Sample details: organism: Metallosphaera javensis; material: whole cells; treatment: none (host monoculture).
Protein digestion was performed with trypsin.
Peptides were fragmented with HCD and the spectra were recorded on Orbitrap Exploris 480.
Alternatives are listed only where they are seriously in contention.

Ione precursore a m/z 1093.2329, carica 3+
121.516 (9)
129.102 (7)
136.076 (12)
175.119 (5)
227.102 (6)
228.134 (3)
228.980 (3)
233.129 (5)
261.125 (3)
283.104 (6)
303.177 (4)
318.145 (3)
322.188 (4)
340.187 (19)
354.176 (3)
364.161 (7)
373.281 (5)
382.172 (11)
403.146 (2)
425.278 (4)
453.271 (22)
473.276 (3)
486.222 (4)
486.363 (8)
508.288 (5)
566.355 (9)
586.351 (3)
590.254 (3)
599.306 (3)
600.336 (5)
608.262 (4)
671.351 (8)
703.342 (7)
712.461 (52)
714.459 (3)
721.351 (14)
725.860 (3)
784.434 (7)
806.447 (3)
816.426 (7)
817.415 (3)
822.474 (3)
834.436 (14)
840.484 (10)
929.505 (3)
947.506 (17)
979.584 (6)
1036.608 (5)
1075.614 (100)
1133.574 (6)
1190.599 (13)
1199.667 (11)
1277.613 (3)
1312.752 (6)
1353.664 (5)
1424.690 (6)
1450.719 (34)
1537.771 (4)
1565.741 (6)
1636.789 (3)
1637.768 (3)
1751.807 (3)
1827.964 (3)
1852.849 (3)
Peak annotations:
175.119: y(1) +R
322.188: y(2) +F
508.288: y(4) +SV
671.351: y(5) +Y
784.434: y(6) +I
947.506: y(7) +Y
1133.574: y(8) +W
1190.599: y(9) +G
1353.664: y(10) +Y
1450.719: y(11) +P
725.860: y(11)^2+
1565.741: y(12) +D
1636.789: y(13) +A
1751.807: y(14) +D
1852.849: y(15) +T
228.134: b(2) +LN
486.222: b(4) +EE
599.306: b(5) +L
840.484: b(7) +KL
1036.608: b(9) +PV
1199.667: b(10) +Y
600.336: b(10)^2+
1312.752: b(11) +I
1827.964: b(16)
822.474: b(7)-H2O
318.145: PYG internal
403.146: TDAD internal
473.276: LPVY internal
136.076: immonium Y
Match: LNEELKLPVYILTDADPYGWYIYSVFR, 0.99
Formula: C158H229N33O43
Mass error: +0.7 ppm
Share of listed intensity explained: 35%
Bond coverage: 21 of 26
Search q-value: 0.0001
Precursor neutral mass: 3276.677 Da
Residues whose order the peaks leave open: L1-N2, K6-L7, P8-V9, S24-V25